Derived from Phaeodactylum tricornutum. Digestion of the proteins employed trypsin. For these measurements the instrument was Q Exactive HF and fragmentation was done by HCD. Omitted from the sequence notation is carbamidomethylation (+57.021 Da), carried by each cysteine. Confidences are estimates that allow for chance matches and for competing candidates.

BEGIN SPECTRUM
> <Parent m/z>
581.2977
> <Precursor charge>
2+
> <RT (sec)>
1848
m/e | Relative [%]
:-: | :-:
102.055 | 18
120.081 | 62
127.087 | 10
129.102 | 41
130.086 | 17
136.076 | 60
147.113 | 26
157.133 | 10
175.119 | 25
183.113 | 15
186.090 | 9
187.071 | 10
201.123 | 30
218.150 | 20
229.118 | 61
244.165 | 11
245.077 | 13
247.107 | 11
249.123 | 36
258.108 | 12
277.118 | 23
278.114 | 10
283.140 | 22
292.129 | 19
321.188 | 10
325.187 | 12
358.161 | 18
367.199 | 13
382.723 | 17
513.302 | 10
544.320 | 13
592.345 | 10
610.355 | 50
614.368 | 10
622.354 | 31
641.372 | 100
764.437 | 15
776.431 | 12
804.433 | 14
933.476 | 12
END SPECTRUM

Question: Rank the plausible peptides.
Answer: LDEYPGQLAR
How sure: 0.99

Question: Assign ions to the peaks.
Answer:
* 175.119 = y1
* 544.320 = y5
* 641.372 = y6
* 321.188 = y6 2+
* 804.433 = y7
* 933.476 = y8
* 229.118 = b2
* 358.161 = b3
* 201.123 = a2
* 283.140 = int PGQ
* 102.055 = immonium E
* 136.076 = immonium Y

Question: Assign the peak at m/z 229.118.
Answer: Assignment for m/z 229.118: b2, i.e. the first 2 residues (LD), charge 1+.

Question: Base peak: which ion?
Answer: At m/z 641.372: y6, corresponding to the last 6 residues (PGQLAR), charge 1+.